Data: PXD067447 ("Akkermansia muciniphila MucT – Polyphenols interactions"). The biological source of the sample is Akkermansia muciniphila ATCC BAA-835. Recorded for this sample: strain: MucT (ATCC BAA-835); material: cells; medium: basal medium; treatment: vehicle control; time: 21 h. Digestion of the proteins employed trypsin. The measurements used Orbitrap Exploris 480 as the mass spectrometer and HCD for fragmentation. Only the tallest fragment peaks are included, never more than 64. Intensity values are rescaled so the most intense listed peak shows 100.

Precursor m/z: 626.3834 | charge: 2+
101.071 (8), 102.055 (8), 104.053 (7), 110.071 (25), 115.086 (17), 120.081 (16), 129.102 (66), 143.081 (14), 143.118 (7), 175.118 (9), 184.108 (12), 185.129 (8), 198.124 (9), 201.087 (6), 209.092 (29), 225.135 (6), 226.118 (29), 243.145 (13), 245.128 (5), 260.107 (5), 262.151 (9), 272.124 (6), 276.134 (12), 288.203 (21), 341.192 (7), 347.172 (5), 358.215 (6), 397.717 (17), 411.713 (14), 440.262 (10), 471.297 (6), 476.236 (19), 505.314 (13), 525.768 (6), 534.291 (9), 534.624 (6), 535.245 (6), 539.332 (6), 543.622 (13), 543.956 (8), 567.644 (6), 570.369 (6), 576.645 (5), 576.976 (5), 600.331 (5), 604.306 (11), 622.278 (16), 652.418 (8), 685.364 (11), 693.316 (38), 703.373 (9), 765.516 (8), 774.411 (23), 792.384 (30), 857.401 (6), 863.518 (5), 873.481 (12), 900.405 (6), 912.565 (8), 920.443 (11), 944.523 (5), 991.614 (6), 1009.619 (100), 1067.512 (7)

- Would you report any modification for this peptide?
  No modifications to list.

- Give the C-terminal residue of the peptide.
  Lysine (K)

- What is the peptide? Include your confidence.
  1. NKPFLLVVGHK: 99%

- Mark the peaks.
  341.192 → y3
440.262 → y4
539.332 → y5
652.418 → y6
912.565 → y8
1009.619 → y9
505.314 → y9++
243.145 → b2
129.102 → y1-H2O
225.135 → b2-H2O
226.118 → b2-NH3
358.215 → internal PFL
471.297 → internal PFLL
570.369 → internal PFLLV
110.071 → Imm-H
120.081 → Imm-F
Looks chimeric with: IAFQVASGTDSR (2+), giving y1 175.118, b2 185.129, y2 262.151, y5 535.245, y6 622.278, y7 693.316, b8 774.411, y8 792.384, y9 920.443, y10 1067.512